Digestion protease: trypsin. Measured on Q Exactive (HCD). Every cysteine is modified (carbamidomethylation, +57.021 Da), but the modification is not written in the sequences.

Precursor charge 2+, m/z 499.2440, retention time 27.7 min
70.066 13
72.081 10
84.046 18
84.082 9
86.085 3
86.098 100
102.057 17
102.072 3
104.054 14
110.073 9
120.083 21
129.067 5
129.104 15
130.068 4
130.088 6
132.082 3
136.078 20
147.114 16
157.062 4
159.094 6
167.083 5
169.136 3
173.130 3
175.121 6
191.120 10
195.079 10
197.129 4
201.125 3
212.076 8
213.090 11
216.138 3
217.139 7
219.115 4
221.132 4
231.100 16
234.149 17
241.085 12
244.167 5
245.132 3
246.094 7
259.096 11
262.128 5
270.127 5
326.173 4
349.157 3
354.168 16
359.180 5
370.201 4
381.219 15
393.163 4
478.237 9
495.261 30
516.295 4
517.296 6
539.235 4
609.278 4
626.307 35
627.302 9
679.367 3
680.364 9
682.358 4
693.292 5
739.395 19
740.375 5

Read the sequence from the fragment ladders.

The precursor at m/z 499.2440, charge 2+, has a neutral mass of 996.473 Da.

Stepping through the y ions from the C-terminus, beginning from water plus a proton (19.018):
y1 147.114: +128.096 = K
y2 234.149: +87.035 = S
y3 381.219: +147.070 = F
y4 495.261: +114.042 = N
y5 626.307: +131.046 = M
y6 739.395: +113.088 = L/I
From the last y ion up to MH+: 258.09 = maybe E + E

These singly charged ions give only part of the sequence: <258.09>LMNFSK. Any L could be I.

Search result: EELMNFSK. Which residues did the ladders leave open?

258.09 Da is EE, whose residues add up to 258.085.
Calculated mass 996.459 Da; observed 996.473 Da.

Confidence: 99%
Identified fragments: {"Imm-E-18": 84.046, "Imm-K-17": 84.082, "Imm-L/I": 86.098, "a1": 102.057, "Imm-M": 104.054, "Imm-F": 120.083, "y1-18": 129.104, "y1-17": 130.088, "y1": 147.114, "y2-18": 216.138, "a2": 231.100, "y2": 234.149, "b2-18": 241.085, "internal MN": 246.094, "b2": 259.096, "internal NFS": 349.157, "b3-18": 354.168, "internal LMN": 359.180, "y6^2": 370.201, "y3": 381.219, "internal MNF": 393.163, "y4-17": 478.237, "y4": 495.261, "y5-17": 609.278, "y5": 626.307, "y6": 739.395}